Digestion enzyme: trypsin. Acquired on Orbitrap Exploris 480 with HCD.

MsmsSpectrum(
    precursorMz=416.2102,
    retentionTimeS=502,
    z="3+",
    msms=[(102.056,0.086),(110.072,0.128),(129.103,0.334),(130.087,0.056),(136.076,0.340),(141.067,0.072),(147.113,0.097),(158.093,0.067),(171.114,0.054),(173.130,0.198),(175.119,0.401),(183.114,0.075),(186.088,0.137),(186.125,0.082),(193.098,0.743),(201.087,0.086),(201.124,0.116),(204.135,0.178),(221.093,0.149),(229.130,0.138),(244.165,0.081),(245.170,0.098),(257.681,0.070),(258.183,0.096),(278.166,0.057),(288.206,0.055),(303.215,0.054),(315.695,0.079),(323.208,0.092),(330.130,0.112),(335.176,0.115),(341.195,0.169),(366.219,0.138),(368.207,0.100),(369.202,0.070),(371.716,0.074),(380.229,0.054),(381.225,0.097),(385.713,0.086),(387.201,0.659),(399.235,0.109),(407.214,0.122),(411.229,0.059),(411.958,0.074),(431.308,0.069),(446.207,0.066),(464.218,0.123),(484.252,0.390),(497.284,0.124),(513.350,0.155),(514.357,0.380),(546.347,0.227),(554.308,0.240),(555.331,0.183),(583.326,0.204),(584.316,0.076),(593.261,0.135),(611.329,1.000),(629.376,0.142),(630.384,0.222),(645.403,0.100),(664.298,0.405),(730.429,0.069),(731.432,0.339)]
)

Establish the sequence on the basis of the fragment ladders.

The neutral mass is 1245.609 Da for the 3+ precursor at m/z 416.2102.

Start at 19.018 (water plus a proton) and follow the y series from the C-terminus:
y1 147.113: +128.095 = K
y2 204.135: +57.022 = G
y3 335.176: +131.041 = M
y4 464.218: +129.042 = E
y5 593.261: +129.043 = E
y6 664.298: +71.037 = A
Step from the final y ion to the whole peptide (MH+): 582.32 = an unassigned stretch

b fragments, read from the N-terminus, starting with one proton (1.007):
b ion 387.201: +386.194 = an unassigned stretch
b ion 484.252: +97.051 = P
b ion 583.326: +99.074 = V

That gives <386.194>PVAEEMGK; these steps do not settle the rest.

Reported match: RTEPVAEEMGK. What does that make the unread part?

386.194 Da is RTE, whose residues add up to 386.191.
Its calculated mass is 1245.602 Da, and the precursor gives 1245.609.

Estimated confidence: confident, 99%
Marked peaks:
| m/z | ion |
|---|---|
| 147.113 | y(1) |
| 204.135 | y(2) |
| 335.176 | y(3) |
| 464.218 | y(4) |
| 593.261 | y(5) |
| 664.298 | y(6) |
| 387.201 | b(3) |
| 484.252 | b(4) |
| 583.326 | b(5) |
| 129.103 | y(1)-18 |
| 130.087 | y(1)-17 |
| 186.125 | y(2)-18 |
| 446.207 | y(4)-18 |
| 555.331 | a(5) |
| 330.130 | int. AEE |
| 102.056 | E immonium |